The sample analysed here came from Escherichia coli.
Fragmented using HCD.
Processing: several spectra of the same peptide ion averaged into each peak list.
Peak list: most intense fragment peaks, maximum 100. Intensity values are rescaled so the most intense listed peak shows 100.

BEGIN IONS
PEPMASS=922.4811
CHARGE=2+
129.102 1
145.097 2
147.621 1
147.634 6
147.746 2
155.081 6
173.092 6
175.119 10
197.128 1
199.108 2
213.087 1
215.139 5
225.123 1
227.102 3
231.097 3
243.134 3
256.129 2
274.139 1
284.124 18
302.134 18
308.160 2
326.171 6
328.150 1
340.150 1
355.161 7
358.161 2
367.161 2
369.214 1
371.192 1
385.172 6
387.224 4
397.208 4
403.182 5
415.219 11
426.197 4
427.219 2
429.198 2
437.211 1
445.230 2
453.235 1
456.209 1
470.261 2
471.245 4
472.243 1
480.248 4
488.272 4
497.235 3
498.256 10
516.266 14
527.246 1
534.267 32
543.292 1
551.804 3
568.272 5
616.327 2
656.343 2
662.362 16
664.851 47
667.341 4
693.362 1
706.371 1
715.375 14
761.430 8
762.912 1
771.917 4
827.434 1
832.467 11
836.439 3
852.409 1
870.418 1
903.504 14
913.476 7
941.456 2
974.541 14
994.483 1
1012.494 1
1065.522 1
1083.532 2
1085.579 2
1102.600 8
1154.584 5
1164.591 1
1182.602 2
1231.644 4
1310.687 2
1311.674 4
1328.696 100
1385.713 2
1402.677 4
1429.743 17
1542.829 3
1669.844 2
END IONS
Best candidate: ATELTPEQAAAVKPFDR
Probability correct: 0.99
Modifications: none | Chemical formula: C81H130N22O27 | Matched intensity: 87% | Backbone bonds with an ion: 14 of 16 | From protein: Protein YdgH (ydgH, P76177) | Location: 23-39
Ion assignments: 145.097 a2 | 155.081 b2-H2O | 173.092 b2 | 175.119 y1 | 197.128 int. LT-H2O | 199.108 int. TP | 213.087 int. TE-H2O | 215.139 int. LT | 225.123 int. EL-H2O | 227.102 int. PE | 231.097 int. TE | 243.134 int. EL | 274.139 a3 | 284.124 b3-H2O | 302.134 b3 | 328.150 int. TPE | 355.161 int. PEQ | 387.224 a4 | 397.208 b4-H2O | 415.219 b4 | 426.197 int. PEQA | 437.211 y3 | 445.230 int. TELT | 456.209 int. TPEQ | 488.272 a5 | 497.235 int. PEQAA | 498.256 b5-H2O | 516.266 b5 | 534.267 y4 | 543.292 y10-NH3++ | 551.804 y10++ | 568.272 int. PEQAAA | 616.327 y11++ | 656.343 y12-NH3++ | 662.362 y5 | 664.851 y12++ | 706.371 y13-H2O++ | 715.375 y13++ | 761.430 y6 | 762.912 y14-H2O++ | 771.917 y14++ | 827.434 y15-H2O++ | 832.467 y7 | 836.439 y15++ | 852.409 b8-H2O | 870.418 b8 | 903.504 y8 | 913.476 precursor-H2O++ | 941.456 b9 | 974.541 y9 | 994.483 b10-H2O | 1012.494 b10 | 1065.522 b11-H2O | 1083.532 b11 | 1085.579 y10-NH3 | 1102.600 y10 | 1164.591 b12-H2O | 1182.602 b12 | 1231.644 y11 | 1310.687 b13 | 1311.674 y12-NH3 | 1328.696 y12 | 1429.743 y13 | 1542.829 y14 | 1669.844 b16